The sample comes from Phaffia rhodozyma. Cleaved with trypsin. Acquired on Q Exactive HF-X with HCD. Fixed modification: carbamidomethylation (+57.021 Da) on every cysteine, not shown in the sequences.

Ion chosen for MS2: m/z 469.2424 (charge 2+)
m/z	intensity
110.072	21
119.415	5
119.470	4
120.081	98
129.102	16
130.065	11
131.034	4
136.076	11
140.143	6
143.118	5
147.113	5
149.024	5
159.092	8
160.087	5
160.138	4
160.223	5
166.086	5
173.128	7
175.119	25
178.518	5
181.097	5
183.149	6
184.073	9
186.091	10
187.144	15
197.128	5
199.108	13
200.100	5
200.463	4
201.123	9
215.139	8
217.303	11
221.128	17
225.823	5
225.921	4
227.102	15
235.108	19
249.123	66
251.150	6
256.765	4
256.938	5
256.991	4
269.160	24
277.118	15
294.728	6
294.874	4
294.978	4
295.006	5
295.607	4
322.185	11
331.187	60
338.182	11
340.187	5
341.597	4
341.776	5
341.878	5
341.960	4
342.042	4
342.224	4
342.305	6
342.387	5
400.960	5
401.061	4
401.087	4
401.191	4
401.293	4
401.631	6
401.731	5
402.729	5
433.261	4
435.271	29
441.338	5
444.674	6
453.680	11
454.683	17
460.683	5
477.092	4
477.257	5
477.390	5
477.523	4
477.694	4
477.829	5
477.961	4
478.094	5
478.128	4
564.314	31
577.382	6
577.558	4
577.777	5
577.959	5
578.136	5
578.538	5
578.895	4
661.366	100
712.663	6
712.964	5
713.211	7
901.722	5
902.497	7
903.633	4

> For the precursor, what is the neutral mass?
The neutral mass is 936.470 Da, from (m/z − 1.00728) × 2.

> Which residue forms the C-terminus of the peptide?
Arginine (R)

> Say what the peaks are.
{"y1 +R": 175.119, "y2 +F": 322.185, "y3 +I": 435.271, "y4 +E": 564.314, "y5 +P": 661.366, "y5++": 331.187, "b2 +FE": 277.118, "a2": 249.123, "int. EP-CO": 199.108, "int. EP": 227.102, "int. PEI": 340.187, "immonium F": 120.081}

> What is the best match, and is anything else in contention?
FEPEIFR - fairly high, 95%

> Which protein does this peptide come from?
Predicted translation factor, contains W2 domain (A0A0F7SMU5), residues 37 to 43.

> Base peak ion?
You are looking at y5 at m/z 661.366, which corresponds to the last 5 residues (PEIFR), charge 1+.